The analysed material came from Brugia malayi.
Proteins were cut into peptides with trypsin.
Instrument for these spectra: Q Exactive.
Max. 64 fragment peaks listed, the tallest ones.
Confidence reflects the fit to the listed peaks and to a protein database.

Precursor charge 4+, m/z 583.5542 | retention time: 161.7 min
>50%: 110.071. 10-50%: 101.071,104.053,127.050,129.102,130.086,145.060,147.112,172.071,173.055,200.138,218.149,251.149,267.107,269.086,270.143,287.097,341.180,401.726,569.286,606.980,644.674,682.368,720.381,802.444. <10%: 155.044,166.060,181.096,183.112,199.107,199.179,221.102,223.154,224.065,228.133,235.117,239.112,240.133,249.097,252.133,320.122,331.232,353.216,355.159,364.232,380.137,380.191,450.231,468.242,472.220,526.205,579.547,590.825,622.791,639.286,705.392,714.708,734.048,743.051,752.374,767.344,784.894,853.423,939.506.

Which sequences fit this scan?
DGNILLHEMQIQHPTAAMIAK [confident]

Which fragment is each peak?
imm. H 110.071; y17 3+ 644.674; y16 3+ 606.980; b3 287.097; a2 145.060; b2 173.055; y8 802.444; y1-H2O 129.102; y15 3+ 569.286; y18 3+ 682.368; y13 2+ 720.381; y1 147.112; y1-NH3 130.086; y2 218.149; LH internal 251.149; y2-H2O 200.138; PTAA internal 341.180; imm. M 104.053; HE internal 267.107; imm. Q 101.071; b3-H2O 269.086; PTA internal 270.143; y8 2+ 401.726; GN internal 172.071; y14 2+ 784.894; LHE internal 380.191; PTAAM internal 472.220; y15 2+ 853.423; HE-H2O internal 249.097; PT-H2O internal 181.096; PTA-H2O internal 252.133; HP internal 235.117; LLH internal 364.232; y9 939.506; HE-CO internal 239.112; LH-CO internal 223.154; PT internal 199.107; NI internal 228.133; HEMQ internal 526.205; y3 331.232; y7 705.392; y11 2+ 590.825; b2-H2O 155.044

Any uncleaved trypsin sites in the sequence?
No missed sites.